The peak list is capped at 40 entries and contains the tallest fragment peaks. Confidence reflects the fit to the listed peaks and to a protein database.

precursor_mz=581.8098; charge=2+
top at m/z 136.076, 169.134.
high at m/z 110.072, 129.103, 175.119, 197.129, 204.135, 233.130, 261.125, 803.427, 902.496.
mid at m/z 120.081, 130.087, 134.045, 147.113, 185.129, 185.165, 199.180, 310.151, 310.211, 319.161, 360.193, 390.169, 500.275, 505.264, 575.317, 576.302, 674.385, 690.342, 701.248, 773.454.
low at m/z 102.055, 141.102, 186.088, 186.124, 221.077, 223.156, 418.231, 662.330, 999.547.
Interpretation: YPVLNASVDGK
Est. probability: 99%
Calculated monoisotopic mass: 1161.6030 Da
Intensity explained: 72%
Cleavages seen: 10 of 10
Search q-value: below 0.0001
From protein: Dihydrolipoyllysine-residue succinyltransferase (L490_3436, A0ABR4REN2)
Taxon: Bordetella bronchiseptica
Residues whose order the peaks leave open: none
Assigned peaks:
147.11	y1
204.14	y2
319.16	y3
418.23	y4
505.26	y5
576.30	y6
690.34	y7
803.43	y8
902.50	y9
999.55	y10
500.28	y10++
261.13	b2
360.19	b3
129.10	y1-H2O
130.09	y1-NH3
186.12	y2-H2O
233.13	a2
169.13	internal-PV-CO
186.09	internal-NA
197.13	internal-PV
310.21	internal-PVL
136.08	immonium Y

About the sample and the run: The material is from Bordetella bronchiseptica. Conditions of this sample: material: cells; medium: Stainer-Scholte medium. Digestion enzyme: trypsin. Acquisition was done on Q Exactive.